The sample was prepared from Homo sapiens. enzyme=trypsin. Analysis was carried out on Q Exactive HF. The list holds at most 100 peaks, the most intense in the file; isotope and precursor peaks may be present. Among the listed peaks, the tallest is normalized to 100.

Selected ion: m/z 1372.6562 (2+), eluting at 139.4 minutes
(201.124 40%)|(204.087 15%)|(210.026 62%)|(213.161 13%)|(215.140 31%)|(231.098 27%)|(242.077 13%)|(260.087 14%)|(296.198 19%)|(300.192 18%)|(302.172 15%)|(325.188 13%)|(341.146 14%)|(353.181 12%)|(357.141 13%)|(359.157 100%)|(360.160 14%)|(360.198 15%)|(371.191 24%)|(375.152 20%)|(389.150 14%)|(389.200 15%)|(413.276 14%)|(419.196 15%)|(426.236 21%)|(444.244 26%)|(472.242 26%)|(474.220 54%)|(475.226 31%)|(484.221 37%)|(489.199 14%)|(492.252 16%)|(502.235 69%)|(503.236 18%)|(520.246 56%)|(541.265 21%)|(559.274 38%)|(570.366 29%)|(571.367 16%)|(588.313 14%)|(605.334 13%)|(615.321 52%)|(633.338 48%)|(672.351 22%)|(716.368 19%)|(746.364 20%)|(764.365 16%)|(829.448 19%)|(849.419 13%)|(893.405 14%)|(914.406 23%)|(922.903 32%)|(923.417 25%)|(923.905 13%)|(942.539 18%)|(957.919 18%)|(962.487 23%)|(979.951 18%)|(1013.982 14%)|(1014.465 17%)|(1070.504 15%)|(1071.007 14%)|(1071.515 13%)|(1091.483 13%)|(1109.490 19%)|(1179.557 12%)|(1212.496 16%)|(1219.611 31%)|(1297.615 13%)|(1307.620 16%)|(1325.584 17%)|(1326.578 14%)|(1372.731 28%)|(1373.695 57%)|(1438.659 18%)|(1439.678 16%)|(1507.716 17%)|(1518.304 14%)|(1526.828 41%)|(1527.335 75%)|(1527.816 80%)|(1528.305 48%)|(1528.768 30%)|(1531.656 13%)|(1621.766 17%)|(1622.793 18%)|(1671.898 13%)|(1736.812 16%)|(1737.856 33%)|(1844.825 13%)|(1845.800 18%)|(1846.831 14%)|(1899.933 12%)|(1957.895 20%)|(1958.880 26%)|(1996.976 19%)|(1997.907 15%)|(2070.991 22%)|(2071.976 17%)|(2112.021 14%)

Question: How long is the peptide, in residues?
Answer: 26 residues in total.

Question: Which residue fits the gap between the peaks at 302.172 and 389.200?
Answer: A gap of 87.028 fits serine (S), residue mass 87.032.

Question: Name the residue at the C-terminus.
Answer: Proline (P)

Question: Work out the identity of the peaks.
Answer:
231.10: y2 +DP
375.15: y4 +GS
474.22: y5 +V
2112.02: y20
215.14: b2 +TL
302.17: b3 +S
389.20: b4 +S
520.25: b5 +M
633.34: b6 +I
764.37: b7 +M
893.41: b8 +E
1109.49: b10 +DT
1531.66: b14
1844.83: b17 +KNA
922.90: b17 2+
1957.90: b18 +L
2070.99: b19 +L
357.14: y4-H2O
371.19: b4-H2O
502.24: b5-H2O
615.32: b6-H2O
746.36: b7-H2O
1091.48: b10-H2O
914.41: b17-NH3 2+
1070.50: b20-H2O 2+
492.25: a5
605.33: a6
242.08: internal SGD-H2O
260.09: internal SGD
300.19: internal SLV
359.16: internal VGSD
413.28: internal LSLV
419.20: internal LSSM
360.16: internal VGSD iso1
475.23: y5 iso1
503.24: b5-H2O iso1
1071.01: b20-H2O 2+ iso1
1071.52: b20-H2O 2+ iso2

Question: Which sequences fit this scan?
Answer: {"TLSSMIMEDTSGDYKNALLSLVGSDP": "very high, 99%"}

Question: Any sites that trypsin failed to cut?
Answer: No cut occurred after K15, so the count is 1.

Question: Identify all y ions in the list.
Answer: y2, y4, y5 and y20.

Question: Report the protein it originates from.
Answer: Annexin A8 (ANXA8, P13928), residues 302 to 327; the same sequence is also encoded elsewhere (other genes: 1).

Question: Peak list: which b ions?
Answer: b2, b3, b4, b5, b6, b7, b8, b10, b14, b17, b18 and b19.